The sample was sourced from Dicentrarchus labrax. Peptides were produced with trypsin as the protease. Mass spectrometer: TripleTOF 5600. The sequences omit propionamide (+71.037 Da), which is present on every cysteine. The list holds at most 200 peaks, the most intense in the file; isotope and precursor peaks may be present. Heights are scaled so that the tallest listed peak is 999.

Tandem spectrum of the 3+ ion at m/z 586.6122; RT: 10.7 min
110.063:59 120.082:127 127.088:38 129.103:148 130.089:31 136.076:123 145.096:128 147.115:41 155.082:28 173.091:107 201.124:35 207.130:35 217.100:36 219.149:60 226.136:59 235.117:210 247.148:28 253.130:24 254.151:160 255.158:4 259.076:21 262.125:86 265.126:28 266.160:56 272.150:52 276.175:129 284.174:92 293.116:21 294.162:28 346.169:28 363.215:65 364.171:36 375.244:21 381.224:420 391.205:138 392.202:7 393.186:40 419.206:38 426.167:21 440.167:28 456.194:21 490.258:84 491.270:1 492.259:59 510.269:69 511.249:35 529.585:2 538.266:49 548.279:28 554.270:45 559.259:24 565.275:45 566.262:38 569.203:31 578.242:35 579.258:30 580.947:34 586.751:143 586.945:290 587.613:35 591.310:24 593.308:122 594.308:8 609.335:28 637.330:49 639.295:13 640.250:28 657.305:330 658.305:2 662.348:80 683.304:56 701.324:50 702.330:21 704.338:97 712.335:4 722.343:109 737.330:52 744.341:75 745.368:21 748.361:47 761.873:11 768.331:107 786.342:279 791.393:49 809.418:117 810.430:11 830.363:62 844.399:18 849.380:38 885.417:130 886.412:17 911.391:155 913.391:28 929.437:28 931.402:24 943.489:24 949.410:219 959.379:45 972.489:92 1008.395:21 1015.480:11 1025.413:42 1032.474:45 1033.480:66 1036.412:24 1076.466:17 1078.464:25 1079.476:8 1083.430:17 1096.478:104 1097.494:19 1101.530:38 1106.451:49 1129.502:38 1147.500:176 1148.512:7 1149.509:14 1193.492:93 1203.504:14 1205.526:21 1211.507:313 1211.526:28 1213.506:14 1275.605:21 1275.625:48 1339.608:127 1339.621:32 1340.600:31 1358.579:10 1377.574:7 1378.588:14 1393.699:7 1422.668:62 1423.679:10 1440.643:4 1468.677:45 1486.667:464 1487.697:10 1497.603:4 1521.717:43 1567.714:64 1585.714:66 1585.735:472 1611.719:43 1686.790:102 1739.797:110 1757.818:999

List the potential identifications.
ATVFKDFYEM(ox)EPHK - confident, 99%

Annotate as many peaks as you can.
1757.818 parent; 1585.735 y12; 1486.667 y11; 381.224 y3; 657.305 y5; 1211.507 y9; 786.342 y6; 949.410 y7; 235.117 internal-PH; 254.151 b3-H2O; 129.103 y1-H2O; 885.417 y7-CH4SO; 145.096 a2; 120.082 immonium F; 1339.608 y10; 136.076 immonium Y; 593.308 y5-CH4SO; 809.418 b7; 768.331 y6-H2O; 173.091 b2; 1096.478 y8; 1686.790 y13; 1193.492 y9-H2O; 284.174 y2; 972.489 b8; 662.348 b6; 510.269 y4; 363.215 y3-H2O; 1567.714 y12-H2O; 1422.668 y11-CH4SO; 492.259 y4-H2O; 266.160 y2-H2O; 538.266 internal-FKDF; 1468.677 y11-H2O; 1611.719 b13; 147.115 y1; 1101.530 b9; 201.124 internal-TV; 580.947 parent-NH3+++; 130.089 y1-NH3; 1340.600 y10 13C; 155.082 b2-H2O; 1078.464 y8-H2O; 931.402 y7-H2O; 426.167 internal-DFY; 293.116 internal-YE; 1275.605 y10-CH4SO; 886.412 y7-CH4SO 13C; 639.295 y5-H2O; 1423.679 y11-CH4SO 13C; 594.308 y5-CH4SO 13C; 1079.476 y8-H2O 13C; 658.305 y5 13C